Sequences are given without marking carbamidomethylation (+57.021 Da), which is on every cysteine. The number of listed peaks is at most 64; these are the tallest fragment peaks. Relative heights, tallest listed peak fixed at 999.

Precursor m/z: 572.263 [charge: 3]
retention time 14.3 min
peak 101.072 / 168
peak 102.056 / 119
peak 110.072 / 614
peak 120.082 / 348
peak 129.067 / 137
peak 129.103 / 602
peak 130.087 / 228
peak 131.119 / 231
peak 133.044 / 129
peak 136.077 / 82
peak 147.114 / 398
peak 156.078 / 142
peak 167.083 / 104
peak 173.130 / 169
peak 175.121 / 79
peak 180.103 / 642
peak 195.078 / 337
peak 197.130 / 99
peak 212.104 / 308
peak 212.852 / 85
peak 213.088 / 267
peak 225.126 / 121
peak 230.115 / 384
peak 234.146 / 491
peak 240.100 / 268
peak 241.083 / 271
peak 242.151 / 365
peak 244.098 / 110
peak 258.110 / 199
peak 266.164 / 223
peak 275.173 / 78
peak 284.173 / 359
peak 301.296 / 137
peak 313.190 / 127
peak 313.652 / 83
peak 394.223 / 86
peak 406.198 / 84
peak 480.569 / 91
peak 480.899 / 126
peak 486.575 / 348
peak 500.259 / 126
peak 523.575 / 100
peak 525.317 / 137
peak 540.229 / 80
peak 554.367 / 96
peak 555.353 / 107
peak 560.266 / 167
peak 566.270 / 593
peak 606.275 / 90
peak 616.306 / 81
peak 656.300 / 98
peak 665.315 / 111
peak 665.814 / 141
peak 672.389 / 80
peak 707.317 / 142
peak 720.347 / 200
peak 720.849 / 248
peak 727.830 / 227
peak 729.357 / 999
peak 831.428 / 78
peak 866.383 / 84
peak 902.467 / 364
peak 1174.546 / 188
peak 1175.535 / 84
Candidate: LM(+15.99)GSNEGEFKAEGN(+0.98)SK (favoured, 75%); else something unlisted (outside chance, 25%)
Precursor neutral mass: 1713.767 Da
Fragment annotation:
peak 101.072 / 168 "n/a"
peak 102.056 / 119 "Imm-E"
peak 110.072 / 614 "n/a"
peak 120.082 / 348 "Imm-F"
peak 129.067 / 137 "n/a"
peak 129.103 / 602 "y1-H2O"
peak 130.087 / 228 "y1-NH3"
peak 131.119 / 231 "n/a"
peak 133.044 / 129 "n/a"
peak 136.077 / 82 "n/a"
peak 147.114 / 398 "y1"
peak 156.078 / 142 "n/a"
peak 167.083 / 104 "n/a"
peak 173.130 / 169 "n/a"
peak 175.121 / 79 "n/a"
peak 180.103 / 642 "n/a"
peak 195.078 / 337 "n/a"
peak 197.130 / 99 "b2-CH4SO"
peak 212.104 / 308 "n/a"
peak 212.852 / 85 "n/a"
peak 213.088 / 267 "n/a"
peak 225.126 / 121 "n/a"
peak 230.115 / 384 "n/a"
peak 234.146 / 491 "y2"
peak 240.100 / 268 "n/a"
peak 241.083 / 271 "n/a"
peak 242.151 / 365 "n/a"
peak 244.098 / 110 "n/a"
peak 258.110 / 199 "n/a"
peak 266.164 / 223 "n/a"
peak 275.173 / 78 "n/a"
peak 284.173 / 359 "n/a"
peak 301.296 / 137 "n/a"
peak 313.190 / 127 "n/a"
peak 313.652 / 83 "n/a"
peak 394.223 / 86 "n/a"
peak 406.198 / 84 "y4"
peak 480.569 / 91 "n/a"
peak 480.899 / 126 "n/a"
peak 486.575 / 348 "n/a"
peak 500.259 / 126 "n/a"
peak 523.575 / 100 "n/a"
peak 525.317 / 137 "n/a"
peak 540.229 / 80 "n/a"
peak 554.367 / 96 "n/a"
peak 555.353 / 107 "n/a"
peak 560.266 / 167 "n/a"
peak 566.270 / 593 "n/a"
peak 606.275 / 90 "y6"
peak 616.306 / 81 "n/a"
peak 656.300 / 98 "n/a"
peak 665.315 / 111 "n/a"
peak 665.814 / 141 "n/a"
peak 672.389 / 80 "n/a"
peak 707.317 / 142 "n/a"
peak 720.347 / 200 "n/a"
peak 720.849 / 248 "n/a"
peak 727.830 / 227 "y14 2+"
peak 729.357 / 999 "n/a"
peak 831.428 / 78 "n/a"
peak 866.383 / 84 "n/a"
peak 902.467 / 364 "n/a"
peak 1174.546 / 188 "n/a"
peak 1175.535 / 84 "n/a"

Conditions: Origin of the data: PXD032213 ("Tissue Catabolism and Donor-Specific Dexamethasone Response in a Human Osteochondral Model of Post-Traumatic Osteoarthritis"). Sampled organism(s): Homo sapiens. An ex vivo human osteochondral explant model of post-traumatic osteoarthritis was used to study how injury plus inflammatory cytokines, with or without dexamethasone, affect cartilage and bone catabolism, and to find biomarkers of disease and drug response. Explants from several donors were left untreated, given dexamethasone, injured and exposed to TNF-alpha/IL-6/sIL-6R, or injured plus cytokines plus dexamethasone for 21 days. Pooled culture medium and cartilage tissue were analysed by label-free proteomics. Recorded for this sample: material: explant culture medium; clinical group: normal (Collins grade 0-1); treatment: mechanical injury + TNF-alpha/IL-6/sIL-6R; dose: 60% strain impact; 25 ng/mL TNF-alpha + 50 ng/mL IL-6 + 250 ng/mL sIL-6R; time: pooled medium days 3-21; medium: low-glucose phenol red-free DMEM. Digestion: trypsin. Setup: Q Exactive HF-X, HCD.